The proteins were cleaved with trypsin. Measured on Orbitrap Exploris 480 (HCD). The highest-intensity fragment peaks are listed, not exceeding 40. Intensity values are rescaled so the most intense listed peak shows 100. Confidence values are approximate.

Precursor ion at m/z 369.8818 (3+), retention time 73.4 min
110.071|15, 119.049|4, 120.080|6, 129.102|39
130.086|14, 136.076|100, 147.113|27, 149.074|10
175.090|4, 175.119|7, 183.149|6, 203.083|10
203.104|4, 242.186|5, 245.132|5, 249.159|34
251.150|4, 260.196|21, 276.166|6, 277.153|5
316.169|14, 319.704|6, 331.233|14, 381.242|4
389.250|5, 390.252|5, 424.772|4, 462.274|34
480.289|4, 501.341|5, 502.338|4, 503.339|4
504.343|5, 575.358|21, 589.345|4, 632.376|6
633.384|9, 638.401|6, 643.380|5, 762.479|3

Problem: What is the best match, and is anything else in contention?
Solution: MQPLHIQIK (confidence 99%)

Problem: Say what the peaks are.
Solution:
147.113 → y1 +K
260.196 → y2 +I
501.341 → y4 +IQ
638.401 → y5 +H
319.704 → y5^2+
424.772 → y7^2+ +PL
129.102 → y1-H2O
130.086 → y1-NH3
242.186 → y2-H2O
480.289 → y8-NH3^2+
589.345 → internal PLHIQ
110.071 → imm(H)

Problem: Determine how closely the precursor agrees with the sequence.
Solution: The theoretical m/z is 369.8830, which gives an error of -3.1 ppm.